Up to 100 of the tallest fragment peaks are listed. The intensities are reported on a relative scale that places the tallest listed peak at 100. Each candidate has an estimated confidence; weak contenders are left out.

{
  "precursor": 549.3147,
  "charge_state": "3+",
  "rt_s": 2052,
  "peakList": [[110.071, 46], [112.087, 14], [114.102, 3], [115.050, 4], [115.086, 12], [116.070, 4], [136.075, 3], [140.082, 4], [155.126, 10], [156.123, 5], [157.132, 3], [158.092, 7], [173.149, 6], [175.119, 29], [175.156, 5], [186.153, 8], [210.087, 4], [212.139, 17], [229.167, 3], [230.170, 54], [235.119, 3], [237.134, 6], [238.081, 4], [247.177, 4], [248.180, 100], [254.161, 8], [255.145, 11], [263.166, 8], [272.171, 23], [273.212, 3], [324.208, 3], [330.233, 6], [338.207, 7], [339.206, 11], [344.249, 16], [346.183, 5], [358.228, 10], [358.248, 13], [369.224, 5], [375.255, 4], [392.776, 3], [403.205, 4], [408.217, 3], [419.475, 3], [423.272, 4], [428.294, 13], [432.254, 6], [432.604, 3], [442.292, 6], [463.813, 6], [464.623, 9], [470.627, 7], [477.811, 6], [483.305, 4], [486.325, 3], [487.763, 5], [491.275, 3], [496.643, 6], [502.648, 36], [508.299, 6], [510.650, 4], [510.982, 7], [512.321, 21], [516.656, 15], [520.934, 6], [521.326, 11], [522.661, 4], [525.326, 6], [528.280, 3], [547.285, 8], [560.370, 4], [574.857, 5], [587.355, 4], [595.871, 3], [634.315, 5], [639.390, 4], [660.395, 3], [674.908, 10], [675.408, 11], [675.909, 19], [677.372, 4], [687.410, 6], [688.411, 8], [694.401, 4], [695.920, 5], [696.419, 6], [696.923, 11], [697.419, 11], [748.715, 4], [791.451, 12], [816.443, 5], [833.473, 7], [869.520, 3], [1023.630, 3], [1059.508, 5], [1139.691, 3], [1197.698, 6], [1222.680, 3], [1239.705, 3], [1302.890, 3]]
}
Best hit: [TMT6plex]-QK[TMT6plex]PAAS[Phospho]PRPR 99%
Bond coverage: 7 of 9
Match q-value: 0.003
Protein match: Isoform 5 of Calpastatin (CAST, P20810-5)
Residues: 6-15
Protein's organism: Homo sapiens
Precursor neutral mass: 1644.922 Da
Labelled peaks: immonium R-NH3 (112.087), y1-NH3+ (158.092), y1+ (175.119), intact tag (230.170), y2-H2O+ (254.161), y2-NH3+ (255.145), y4++ (263.166), y2+ (272.171), a1+ (330.233), b1+ (358.228), b2++ (358.248), b4++ (442.292), b5++ (477.811), y4-NH3+ (508.299), b6-H3PO4++ (512.321), precursor-H3PO4+++ (516.656), y4+ (525.326), y9-H3PO4++ (595.871), y8-H3PO4+ (833.473), b6-H3PO4+ (1023.630)

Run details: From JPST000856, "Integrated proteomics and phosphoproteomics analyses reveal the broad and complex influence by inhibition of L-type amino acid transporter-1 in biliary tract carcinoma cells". The sample comes from Homo sapiens. Sample details: strain: HuCCT1; material: biliary tract cancer cells; extract: IMAC phosphopeptide enrichment. The sample was digested using trypsin. Which instrument? Q Exactive.